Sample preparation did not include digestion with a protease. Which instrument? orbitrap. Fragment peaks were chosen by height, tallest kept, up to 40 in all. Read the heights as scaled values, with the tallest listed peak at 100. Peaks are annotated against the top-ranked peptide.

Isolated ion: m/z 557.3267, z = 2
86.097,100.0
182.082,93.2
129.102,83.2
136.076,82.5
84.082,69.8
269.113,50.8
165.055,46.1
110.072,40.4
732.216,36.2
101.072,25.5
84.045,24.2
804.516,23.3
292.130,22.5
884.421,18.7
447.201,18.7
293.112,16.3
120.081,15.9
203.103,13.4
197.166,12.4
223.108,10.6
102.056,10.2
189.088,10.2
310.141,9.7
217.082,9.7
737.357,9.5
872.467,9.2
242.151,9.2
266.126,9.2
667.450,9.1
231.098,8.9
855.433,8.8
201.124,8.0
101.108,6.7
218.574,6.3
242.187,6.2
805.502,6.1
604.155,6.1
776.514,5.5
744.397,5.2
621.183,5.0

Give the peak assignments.
182.082: y1, 310.141: y2, 447.201: y3, 744.397: y6, 872.467: y7, 242.187: b2, 667.450: b6, 804.516: b7, 292.130: y2-H2O, 293.112: y2-NH3, 855.433: y7-NH3, 101.108: a1, 776.514: a7, 242.151: internal LQ, 266.126: internal HQ, 84.045: Q-NH3 immonium, 84.082: K-NH3 immonium, 86.097: L/I immonium, 101.072: Q immonium, 110.072: H immonium, 136.076: Y immonium

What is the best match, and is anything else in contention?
{"KLQLLAHQY": 0.99}

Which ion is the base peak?
m/z: 86.097 | Ion: L/I immonium | Description: the immonium ion of leucine or isoleucine

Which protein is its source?
Centrosomal protein of 104 kDa (CEP104, O60308), residues 58 to 66.

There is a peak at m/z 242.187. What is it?
m/z 242.187 is due to b2, that is, the first 2 residues (KL), charge 1+.

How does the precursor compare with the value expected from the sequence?
That is an error of +4.1 ppm, since the calculated m/z is 557.3244.